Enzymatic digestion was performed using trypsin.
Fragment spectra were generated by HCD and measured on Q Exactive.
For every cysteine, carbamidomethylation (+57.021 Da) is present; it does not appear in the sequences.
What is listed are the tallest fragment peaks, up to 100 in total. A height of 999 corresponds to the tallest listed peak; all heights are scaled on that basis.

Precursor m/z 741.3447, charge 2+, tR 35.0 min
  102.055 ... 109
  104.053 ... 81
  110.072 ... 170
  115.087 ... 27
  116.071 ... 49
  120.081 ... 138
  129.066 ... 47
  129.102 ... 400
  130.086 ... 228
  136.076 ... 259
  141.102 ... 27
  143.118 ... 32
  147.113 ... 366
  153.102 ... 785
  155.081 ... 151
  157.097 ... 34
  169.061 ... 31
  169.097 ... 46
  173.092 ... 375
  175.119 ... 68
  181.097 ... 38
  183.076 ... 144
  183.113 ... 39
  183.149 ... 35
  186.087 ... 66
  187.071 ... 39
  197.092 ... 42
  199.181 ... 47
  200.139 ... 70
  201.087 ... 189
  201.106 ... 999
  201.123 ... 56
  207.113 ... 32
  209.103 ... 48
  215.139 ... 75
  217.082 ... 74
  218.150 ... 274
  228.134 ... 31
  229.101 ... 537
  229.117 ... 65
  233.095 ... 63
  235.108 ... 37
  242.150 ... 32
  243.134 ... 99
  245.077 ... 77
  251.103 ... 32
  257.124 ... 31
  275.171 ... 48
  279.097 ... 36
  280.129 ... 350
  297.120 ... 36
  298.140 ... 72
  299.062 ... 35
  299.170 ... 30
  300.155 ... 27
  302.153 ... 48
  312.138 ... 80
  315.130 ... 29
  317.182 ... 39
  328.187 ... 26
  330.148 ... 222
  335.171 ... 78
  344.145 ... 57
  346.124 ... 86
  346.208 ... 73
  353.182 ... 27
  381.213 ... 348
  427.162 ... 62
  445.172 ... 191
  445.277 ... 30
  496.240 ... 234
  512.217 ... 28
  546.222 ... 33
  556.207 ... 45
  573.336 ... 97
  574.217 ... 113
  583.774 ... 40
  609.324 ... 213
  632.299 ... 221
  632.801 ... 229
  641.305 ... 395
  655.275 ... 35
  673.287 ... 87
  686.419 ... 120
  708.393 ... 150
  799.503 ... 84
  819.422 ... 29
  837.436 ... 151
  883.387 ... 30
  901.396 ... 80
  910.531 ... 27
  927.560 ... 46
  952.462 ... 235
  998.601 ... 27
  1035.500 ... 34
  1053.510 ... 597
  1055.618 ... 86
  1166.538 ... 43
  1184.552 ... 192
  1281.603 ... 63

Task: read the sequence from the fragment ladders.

The precursor at m/z 741.3447 with charge 2+ has a neutral mass of 1480.675 Da.

From the C-terminus, the y series, with water plus one proton (19.018) as its origin:
y1 147.113: +128.095 = K
y2 218.150: +71.037 = A
y3 381.213: +163.063 = Y
y4 496.240: +115.027 = D
y5 609.324: +113.084 = L/I
y6 708.393: +99.069 = V
y7 837.436: +129.043 = E
y8 952.462: +115.026 = D
y9 1053.510: +101.048 = T
y10 1184.552: +131.042 = M
y11 1281.603: +97.051 = P
Delta mass, final y ion to intact peptide (MH+): 200.08 = possibly A + E (order not shown)

b series read N-terminus first; origin at a proton (1.007):
b2 201.087: +200.080 = possibly A + E (order not shown)
b3 298.140: +97.053 = P

Result: <gap 200.080>PMTDEVLDYAK, incomplete where a mass is shown. Read L as L or I.

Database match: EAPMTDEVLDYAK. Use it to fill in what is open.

- EA: calculated 200.080, observed 200.080
Its calculated mass is 1480.676 Da, and the precursor gives 1480.675.

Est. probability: 0.99
Matched peaks: 147.113 -> y1, 218.150 -> y2, 381.213 -> y3, 496.240 -> y4, 609.324 -> y5, 708.393 -> y6, 837.436 -> y7, 952.462 -> y8, 1053.510 -> y9, 1184.552 -> y10, 1281.603 -> y11, 641.305 -> y11++, 201.087 -> b2, 298.140 -> b3, 129.102 -> y1-H2O, 130.086 -> y1-NH3, 200.139 -> y2-H2O, 201.123 -> y2-NH3, 819.422 -> y7-H2O, 1035.500 -> y9-H2O, 1166.538 -> y10-H2O, 583.774 -> y10-H2O++, 632.299 -> y11-H2O++, 183.076 -> b2-H2O, 280.129 -> b3-H2O, 512.217 -> b5-H2O, 102.055 -> a1, 173.092 -> a2, 141.102 -> internal-AP-CO, 169.097 -> internal-AP, 201.106 -> internal-PM-CO, 207.113 -> internal-YA-CO, 217.082 -> internal-TD, 229.101 -> internal-PM, 229.117 -> internal-EV, 233.095 -> internal-MT, 235.108 -> internal-YA, 245.077 -> internal-DE, 251.103 -> internal-DY-CO, 279.097 -> internal-DY, 312.138 -> internal-PMT-H2O, 328.187 -> internal-VLD, 330.148 -> internal-PMT, 344.145 -> internal-DEV, 346.124 -> internal-TDE, 445.172 -> internal-PMTD, 574.217 -> internal-PMTDE, 673.287 -> internal-PMTDEV, 104.053 -> imm(M), 136.076 -> imm(Y), 632.801 -> y11-H2O++ 13C
Likely interfering peptide: LEGQGAQILGAVAGAK [z=2] - 243.134 -> b2, 275.171 -> y3, 300.155 -> b3, 346.208 -> y4, 445.277 -> y5, 573.336 -> y7, 686.419 -> y8, 799.503 -> y9, 927.560 -> y10, 998.601 -> y11, 1055.618 -> y12